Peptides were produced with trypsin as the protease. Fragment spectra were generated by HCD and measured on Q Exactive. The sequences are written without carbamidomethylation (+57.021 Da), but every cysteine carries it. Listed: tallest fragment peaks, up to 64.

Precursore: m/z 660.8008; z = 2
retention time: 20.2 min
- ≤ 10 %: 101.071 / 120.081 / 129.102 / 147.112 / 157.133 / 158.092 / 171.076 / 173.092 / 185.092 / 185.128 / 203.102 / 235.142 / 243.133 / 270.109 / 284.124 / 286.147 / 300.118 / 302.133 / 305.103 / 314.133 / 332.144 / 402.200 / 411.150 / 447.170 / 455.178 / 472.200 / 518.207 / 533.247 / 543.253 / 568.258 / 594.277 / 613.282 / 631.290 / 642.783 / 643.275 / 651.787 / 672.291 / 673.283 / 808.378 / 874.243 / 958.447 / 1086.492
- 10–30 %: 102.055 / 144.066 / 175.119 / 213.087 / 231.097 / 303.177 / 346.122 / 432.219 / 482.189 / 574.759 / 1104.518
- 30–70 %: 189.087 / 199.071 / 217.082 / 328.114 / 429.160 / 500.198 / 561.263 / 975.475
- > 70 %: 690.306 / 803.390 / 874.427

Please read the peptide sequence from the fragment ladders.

The precursor appears at m/z 660.8008 with charge 2+; its neutral mass is 1319.587 Da.

Here is the y series, read from the C-terminus and starting from water plus a proton (19.018):
y1 175.119: +156.101 = R
y2 303.177: +128.058 = Q
y3 432.219: +129.042 = E
y4 561.263: +129.044 = E
y5 690.306: +129.043 = E
y6 803.390: +113.084 = L/I
y7 874.427: +71.037 = A
y8 975.475: +101.048 = T
y9 1104.518: +129.043 = maybe E
MH+ minus the last y ion: 216.08 = possibly D + T, or E + S (order not shown)

We read the b series from the N-terminus, starting from a proton (1.007):
b2 217.082: +216.075 = possibly D + T, or E + S (order not shown)
b3 346.122: +129.040 = maybe E
b4 447.170: +101.048 = T
b5 518.207: +71.037 = A
b6 631.290: +113.083 = L/I

These steps get as far as [216.075][129.040]TALEEEQR, leaving the gaps open. Leu and Ile weigh the same, so both are written L.

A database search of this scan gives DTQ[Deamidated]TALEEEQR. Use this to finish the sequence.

Gap 216.075 -> DT (216.075)
Gap 129.040 -> Q[Deamidated] (129.043)
Peptide mass: 1319.584 Da (calculated).

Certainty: 99%
Marked peaks: Q immonium = 101.071, E immonium = 102.055, AL-CO internal = 157.133, y1-NH3 = 158.092, TA internal = 173.092, y1 = 175.119, AL internal = 185.128, a2 = 189.087, b2-H2O = 199.071, TQ[Deamidated]-CO internal = 203.102, TQ[Deamidated]-H2O internal = 213.087, b2 = 217.082, TQ[Deamidated] internal = 231.097, LE internal = 243.133, Q[Deamidated]TA-H2O internal = 284.124, Q[Deamidated]TA internal = 302.133, y2 = 303.177, TQ[Deamidated]T-H2O internal = 314.133, b3-H2O = 328.114, TQ[Deamidated]T internal = 332.144, b3 = 346.122, y6 2+ = 402.200, b4-H2O = 429.160, y3 = 432.219, b4 = 447.170, b5-H2O = 500.198, b5 = 518.207, y4-H2O = 543.253, y4 = 561.263, y10-H2O 2+ = 594.277, b6-H2O = 613.282, b6 = 631.290, y5-H2O = 672.291, y5-NH3 = 673.283, y5 = 690.306, y6 = 803.390, y7 = 874.427, y8-NH3 = 958.447, y8 = 975.475, y9 = 1104.518